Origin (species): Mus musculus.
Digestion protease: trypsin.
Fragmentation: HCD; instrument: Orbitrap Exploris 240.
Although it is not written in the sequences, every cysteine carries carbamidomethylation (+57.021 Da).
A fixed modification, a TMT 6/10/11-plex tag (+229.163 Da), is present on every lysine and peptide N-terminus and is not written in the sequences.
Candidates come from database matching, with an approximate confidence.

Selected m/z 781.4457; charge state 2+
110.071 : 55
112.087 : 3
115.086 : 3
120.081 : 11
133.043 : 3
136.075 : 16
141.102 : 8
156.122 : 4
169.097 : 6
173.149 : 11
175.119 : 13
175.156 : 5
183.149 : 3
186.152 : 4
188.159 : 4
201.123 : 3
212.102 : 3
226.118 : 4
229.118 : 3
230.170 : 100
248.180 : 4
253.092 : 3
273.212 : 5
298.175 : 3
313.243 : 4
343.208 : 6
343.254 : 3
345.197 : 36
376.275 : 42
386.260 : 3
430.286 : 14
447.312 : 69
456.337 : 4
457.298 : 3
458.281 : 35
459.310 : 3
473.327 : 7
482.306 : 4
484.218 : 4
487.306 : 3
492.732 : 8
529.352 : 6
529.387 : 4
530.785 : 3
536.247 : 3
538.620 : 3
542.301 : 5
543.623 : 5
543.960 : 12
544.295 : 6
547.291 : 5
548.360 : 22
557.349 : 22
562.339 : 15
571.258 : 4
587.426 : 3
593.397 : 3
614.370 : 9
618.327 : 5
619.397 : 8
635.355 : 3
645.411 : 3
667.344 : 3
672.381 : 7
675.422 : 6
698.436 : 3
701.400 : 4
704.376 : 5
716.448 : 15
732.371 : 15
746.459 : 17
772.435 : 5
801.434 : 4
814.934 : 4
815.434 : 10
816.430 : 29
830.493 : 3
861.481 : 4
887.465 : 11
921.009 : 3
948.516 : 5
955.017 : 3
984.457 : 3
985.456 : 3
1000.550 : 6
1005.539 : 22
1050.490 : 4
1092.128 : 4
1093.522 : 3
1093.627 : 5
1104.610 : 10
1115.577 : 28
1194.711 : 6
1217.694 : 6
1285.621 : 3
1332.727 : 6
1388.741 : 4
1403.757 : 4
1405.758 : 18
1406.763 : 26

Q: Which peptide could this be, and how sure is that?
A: DLVGSDALDAK
ID confidence: 99%

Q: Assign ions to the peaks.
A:
mz,ion
376.28,y1
447.31,y2
562.34,y3
675.42,y4
746.46,y5
861.48,y6
948.52,y7
1005.54,y8
1104.61,y9
1217.69,y10
345.20,b1
458.28,b2
557.35,b3
614.37,b4
701.40,b5
816.43,b6
887.47,b7
1000.55,b8
1115.58,b9
544.30,y9-NH3++
430.29,a2
529.35,a3
772.44,precursor-H2O++
201.12,internal LD-CO
229.12,internal LD
230.17,whole tag